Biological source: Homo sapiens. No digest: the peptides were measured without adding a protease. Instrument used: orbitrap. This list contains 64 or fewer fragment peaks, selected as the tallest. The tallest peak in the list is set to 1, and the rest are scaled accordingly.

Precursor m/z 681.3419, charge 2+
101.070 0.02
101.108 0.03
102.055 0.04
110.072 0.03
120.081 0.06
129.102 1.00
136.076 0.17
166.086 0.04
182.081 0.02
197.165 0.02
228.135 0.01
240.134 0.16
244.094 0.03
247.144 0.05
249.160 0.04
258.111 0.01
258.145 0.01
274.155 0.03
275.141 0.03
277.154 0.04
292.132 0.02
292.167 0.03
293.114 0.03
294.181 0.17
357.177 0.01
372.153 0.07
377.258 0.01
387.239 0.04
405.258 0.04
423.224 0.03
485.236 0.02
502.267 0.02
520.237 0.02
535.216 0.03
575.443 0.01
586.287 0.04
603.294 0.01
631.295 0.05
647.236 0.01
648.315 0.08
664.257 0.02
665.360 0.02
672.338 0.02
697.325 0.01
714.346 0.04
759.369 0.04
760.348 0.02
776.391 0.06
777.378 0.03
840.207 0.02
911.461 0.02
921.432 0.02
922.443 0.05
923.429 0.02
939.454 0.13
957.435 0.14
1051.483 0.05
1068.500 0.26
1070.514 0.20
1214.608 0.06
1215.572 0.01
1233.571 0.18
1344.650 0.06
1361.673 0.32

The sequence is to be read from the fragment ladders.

The precursor at m/z 681.3419, charge 2+, has a neutral mass of 1360.669 Da.

The y ions, taken from the C-terminus, build up from water plus a proton (19.018):
y1 166.086: +147.068 = F
y2 294.181: +128.095 = K
y3 423.224: +129.043 = E
y4 586.287: +163.063 = Y
y5 714.346: +128.059 = Q
y7 957.435: +243.089 = maybe D + Q, or E + N, or G + W; order not shown
y8 1070.514: +113.079 = L/I
y9 1233.571: +163.057 = Y
What remains between the final y ion and the whole peptide (MH+)? 128.11 = K

The b ions, taken from the N-terminus, build up from a proton (1.007):
b2 292.167: +291.160 = maybe K + Y; order not shown
b ion 776.391: +484.224 = a stretch of undetermined residues
b ion 939.454: +163.063 = Y
b ion 1068.500: +129.046 = E
Last b ion to whole peptide (MH+, less water): 275.17 = maybe F + K; order not shown

The steps fix KYL(243.089 Da)QYEKF, where a mass stands for residues that they leave open. Read L as L or I.

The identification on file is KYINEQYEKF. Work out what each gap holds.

243.089 Da is NE, whose residues add up to 243.086.
The whole peptide comes to 1360.666 Da, against 1360.669 measured.

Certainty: 99%
Ions assigned: 166.086: y1 | 294.181: y2 | 423.224: y3 | 586.287: y4 | 714.346: y5 | 957.435: y7 | 1070.514: y8 | 1233.571: y9 | 292.167: b2 | 776.391: b6 | 939.454: b7 | 1068.500: b8 | 277.154: y2-NH3 | 697.325: y5-NH3 | 1215.572: y9-H2O | 274.155: b2-H2O | 275.141: b2-NH3 | 387.239: b3-H2O | 502.267: b4-NH3 | 759.369: b6-NH3 | 101.108: a1 | 377.258: a3 | 911.461: a7 | 672.338: precursor-H2O++ | 1361.673: precursor | 228.135: int. IN | 240.134: int. EK-H2O | 244.094: int. NE | 258.111: int. EQ | 258.145: int. EK | 292.132: int. QY | 293.114: int. YE | 357.177: int. INE | 372.153: int. NEQ | 485.236: int. INEQ | 520.237: int. YINE | 535.216: int. NEQY | 101.070: imm. Q | 102.055: imm. E | 120.081: imm. F | 136.076: imm. Y